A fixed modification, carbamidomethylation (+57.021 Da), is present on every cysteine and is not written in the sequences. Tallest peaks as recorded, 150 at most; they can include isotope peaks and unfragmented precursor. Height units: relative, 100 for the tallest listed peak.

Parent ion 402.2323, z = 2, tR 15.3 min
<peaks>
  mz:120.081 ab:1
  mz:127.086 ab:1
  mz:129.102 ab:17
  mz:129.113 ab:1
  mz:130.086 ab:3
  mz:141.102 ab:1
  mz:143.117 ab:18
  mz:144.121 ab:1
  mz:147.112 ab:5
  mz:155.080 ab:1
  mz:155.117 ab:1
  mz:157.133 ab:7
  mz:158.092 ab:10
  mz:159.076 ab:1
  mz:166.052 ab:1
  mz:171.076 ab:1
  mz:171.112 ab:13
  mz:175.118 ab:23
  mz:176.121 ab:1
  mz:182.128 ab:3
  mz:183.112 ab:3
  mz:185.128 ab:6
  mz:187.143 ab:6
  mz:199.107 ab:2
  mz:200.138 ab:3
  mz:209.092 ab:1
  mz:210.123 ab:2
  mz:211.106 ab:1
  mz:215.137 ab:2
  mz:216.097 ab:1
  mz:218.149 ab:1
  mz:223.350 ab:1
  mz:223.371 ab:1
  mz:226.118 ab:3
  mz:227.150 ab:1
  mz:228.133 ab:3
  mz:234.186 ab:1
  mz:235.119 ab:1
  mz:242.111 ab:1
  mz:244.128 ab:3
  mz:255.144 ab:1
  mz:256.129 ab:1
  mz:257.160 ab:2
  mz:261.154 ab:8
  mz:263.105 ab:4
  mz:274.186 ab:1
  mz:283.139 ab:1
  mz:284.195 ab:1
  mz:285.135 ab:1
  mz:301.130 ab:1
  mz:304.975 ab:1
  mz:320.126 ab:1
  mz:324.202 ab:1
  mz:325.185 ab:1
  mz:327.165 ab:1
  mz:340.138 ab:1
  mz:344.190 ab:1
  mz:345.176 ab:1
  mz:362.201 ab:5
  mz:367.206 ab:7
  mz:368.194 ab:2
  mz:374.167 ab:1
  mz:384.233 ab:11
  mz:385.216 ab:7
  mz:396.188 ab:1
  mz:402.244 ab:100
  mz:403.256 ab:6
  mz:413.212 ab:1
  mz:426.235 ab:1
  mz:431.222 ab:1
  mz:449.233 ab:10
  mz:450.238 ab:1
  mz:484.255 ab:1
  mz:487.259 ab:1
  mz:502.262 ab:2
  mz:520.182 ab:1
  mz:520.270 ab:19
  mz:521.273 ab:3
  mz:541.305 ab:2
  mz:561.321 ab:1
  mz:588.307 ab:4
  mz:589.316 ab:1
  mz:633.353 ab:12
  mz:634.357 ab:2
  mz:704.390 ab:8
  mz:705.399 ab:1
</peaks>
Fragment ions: 129.102 = y1-H2O; 130.086 = y1-NH3; 143.117 = a2; 144.121 = a2 isotope; 147.112 = y1; 157.133 = int(AI-CO); 159.076 = int(AS); 171.112 = b2; 185.128 = int(AI); 216.097 = int(TN); 244.128 = y2-NH3; 261.154 = y2; 284.195 = b3; 344.190 = y3-H2O; 345.176 = y3-NH3; 362.201 = y3; 374.167 = int(ASTN); 431.222 = y4-H2O; 449.233 = y4; 450.238 = y4 isotope; 502.262 = y5-H2O; 520.270 = y5; 521.273 = y5 isotope; 633.353 = y6; 634.357 = y6 isotope; 704.390 = y7; 705.399 = y7 isotope
Interpretation: VAIASTNK - very high
PTMs: none; Chemical formula: C34H62N10O12; Monoisotopic mass: 802.4549 Da; Precursor mass error: -6.0 ppm; Share of listed intensity explained: 39%; Bond coverage: 7 of 7; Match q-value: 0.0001; Protein match: Mannosidase, beta A, lysosomal-like (Manbal, A2BGN7); Species: Mus musculus

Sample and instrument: Sample source (organism): Mus musculus. Experimental condition: material: male germ cells; fraction: fraction 2. Enzyme used for proteolysis: trypsin. Note that the data were acquired on Q Exactive HF with HCD fragmentation.